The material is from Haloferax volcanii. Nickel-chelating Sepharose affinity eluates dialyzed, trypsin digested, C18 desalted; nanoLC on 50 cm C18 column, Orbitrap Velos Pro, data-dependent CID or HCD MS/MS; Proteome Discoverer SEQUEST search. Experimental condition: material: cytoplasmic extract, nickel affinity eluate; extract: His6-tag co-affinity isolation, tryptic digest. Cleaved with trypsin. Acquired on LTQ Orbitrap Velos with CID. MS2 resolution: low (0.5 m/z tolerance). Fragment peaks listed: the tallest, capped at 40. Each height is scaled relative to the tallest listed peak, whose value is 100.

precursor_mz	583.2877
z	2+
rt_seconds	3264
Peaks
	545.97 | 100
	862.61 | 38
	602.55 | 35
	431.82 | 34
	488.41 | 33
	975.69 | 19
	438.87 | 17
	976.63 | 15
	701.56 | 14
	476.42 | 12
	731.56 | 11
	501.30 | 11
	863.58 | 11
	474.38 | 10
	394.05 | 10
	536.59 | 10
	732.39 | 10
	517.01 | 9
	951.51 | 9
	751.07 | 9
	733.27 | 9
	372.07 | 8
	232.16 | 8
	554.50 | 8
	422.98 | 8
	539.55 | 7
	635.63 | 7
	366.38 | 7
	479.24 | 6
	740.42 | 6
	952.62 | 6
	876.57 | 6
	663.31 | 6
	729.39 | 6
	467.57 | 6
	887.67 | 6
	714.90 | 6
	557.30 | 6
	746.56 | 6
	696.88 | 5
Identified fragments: 366.38: b6^2 | 431.82: b7^2 | 467.57: y8-18^2 | 476.42: y8^2 | 488.41: b8^2 | 545.97: b9^2 | 602.55: b5 | 701.56: y6 | 731.56: b6 | 862.61: b7 | 863.58: b7 M+1 | 951.51: y8 | 952.62: y8 M+1 | 975.69: b8 | 976.63: b8 M+1
Interpretation: TIHLHEMIDG
Est. probability: 0.99
Modifications: none
Precursor mass error: +0.9 ppm
Matched intensity: 63%
Cleavages seen: 7 of 9
Protein: Chromosome segregation protein (JK351_18675, A0A8T5CSS3)
Residues: 107-116
Protein's organism: Haloferax volcanii
Order not fixed by the main ion series: T1-I2, H3-L4